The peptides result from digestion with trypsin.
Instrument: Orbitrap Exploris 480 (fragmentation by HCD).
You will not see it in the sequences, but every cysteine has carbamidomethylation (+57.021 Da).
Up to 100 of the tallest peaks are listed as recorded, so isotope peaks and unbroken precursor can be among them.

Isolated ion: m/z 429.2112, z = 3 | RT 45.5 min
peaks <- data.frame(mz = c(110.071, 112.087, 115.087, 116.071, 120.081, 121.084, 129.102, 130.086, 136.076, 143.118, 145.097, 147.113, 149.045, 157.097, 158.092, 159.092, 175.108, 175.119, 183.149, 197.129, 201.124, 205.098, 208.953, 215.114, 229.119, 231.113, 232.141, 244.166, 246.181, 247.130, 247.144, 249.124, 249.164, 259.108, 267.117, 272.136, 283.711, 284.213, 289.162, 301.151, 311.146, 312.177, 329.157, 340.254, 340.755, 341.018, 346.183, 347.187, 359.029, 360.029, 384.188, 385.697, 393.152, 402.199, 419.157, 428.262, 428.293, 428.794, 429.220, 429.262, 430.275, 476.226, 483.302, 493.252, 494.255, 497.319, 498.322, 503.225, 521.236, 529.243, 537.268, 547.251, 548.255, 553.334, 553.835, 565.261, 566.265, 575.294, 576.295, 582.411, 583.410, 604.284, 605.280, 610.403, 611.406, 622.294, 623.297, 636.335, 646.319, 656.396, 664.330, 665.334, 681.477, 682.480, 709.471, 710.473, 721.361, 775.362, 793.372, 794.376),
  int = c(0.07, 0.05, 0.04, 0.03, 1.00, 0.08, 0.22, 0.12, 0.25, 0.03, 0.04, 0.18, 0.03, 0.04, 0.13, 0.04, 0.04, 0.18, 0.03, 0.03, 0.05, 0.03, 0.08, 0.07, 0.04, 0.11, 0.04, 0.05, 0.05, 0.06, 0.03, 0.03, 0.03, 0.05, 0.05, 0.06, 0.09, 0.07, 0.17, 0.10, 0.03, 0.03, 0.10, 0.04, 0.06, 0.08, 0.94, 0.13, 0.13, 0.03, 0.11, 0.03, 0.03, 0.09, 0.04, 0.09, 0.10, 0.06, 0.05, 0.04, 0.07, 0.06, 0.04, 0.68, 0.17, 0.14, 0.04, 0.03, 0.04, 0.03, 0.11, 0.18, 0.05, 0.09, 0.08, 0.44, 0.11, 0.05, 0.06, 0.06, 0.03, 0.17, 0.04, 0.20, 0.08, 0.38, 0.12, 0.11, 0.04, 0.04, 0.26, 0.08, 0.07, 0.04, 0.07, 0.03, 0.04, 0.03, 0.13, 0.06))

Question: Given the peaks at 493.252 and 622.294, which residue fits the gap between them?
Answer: The difference is 129.042, which corresponds to glutamate (E), residue mass 129.043.

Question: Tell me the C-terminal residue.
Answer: Arginine, symbol R.

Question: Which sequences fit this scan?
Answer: KGDTYVEFGGGR, probability 0.99

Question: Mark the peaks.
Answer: {"112.087": "R-NH3 immonium", "120.081": "F immonium", "121.084": "F immonium 13C", "136.076": "Y immonium", "158.092": "y1-NH3", "175.119": "y1", "201.124": "int(VE-CO)", "205.098": "int(FG)", "215.114": "y2-NH3", "229.119": "int(VE)", "232.141": "y2", "247.130": "y5 2+", "272.136": "y3-NH3", "289.162": "y3", "301.151": "b3", "329.157": "y4-NH3", "346.183": "y4", "347.187": "y4 13C", "384.188": "b4-H2O", "402.199": "b4", "476.226": "y5-NH3", "493.252": "y5", "494.255": "y5 13C", "537.268": "a5", "547.251": "b5-H2O", "548.255": "b5-H2O 13C", "565.261": "b5", "566.265": "b5 13C", "604.284": "y6-H2O", "622.294": "y6", "623.297": "y6 13C", "636.335": "a6", "646.319": "b6-H2O", "664.330": "b6", "665.334": "b6 13C", "721.361": "y7", "775.362": "b7-H2O", "793.372": "b7", "794.376": "b7 13C"}

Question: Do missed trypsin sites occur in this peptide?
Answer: The peptide has 1, after K1.